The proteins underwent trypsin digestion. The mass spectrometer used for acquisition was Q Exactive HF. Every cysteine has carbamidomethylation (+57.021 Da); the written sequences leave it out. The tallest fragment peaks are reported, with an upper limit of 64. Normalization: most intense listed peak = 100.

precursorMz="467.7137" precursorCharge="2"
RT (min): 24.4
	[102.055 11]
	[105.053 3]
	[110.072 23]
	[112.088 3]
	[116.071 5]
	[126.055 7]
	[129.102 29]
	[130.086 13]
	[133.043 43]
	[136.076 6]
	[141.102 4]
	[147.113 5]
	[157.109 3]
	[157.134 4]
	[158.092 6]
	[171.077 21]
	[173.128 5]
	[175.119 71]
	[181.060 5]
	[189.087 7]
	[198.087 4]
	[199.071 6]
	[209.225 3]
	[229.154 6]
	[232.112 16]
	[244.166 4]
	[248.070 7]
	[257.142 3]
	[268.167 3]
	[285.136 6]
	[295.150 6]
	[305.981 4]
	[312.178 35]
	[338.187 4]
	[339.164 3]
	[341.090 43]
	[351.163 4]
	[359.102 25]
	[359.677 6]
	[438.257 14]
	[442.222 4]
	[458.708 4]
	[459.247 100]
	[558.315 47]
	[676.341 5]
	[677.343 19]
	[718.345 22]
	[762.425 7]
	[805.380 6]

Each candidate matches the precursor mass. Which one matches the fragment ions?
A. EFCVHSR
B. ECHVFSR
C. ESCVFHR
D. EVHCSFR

Answer C: ESCVFHR. Matches (b and y ions) = 2 for A, 2 for B, 7 for C and 2 for D.

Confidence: 99%
Peak labels:
102.055,a1+
110.072,imm(H)
112.088,imm(R-NH3)
133.043,imm(C(cam))
157.109,y1-H2O+
158.092,y1-NH3+
175.119,y1+
189.087,a2+
199.071,b2-H2O+
248.070,int SC
257.142,int FH-CO
285.136,int FH
295.150,y2-NH3+
312.178,y2+
351.163,y5-NH3++
359.102,b3-H2O+
359.677,y5++
442.222,y3-NH3+
458.708,prec-H2O++
459.247,y3+
558.315,y4+
718.345,y5+
805.380,y6+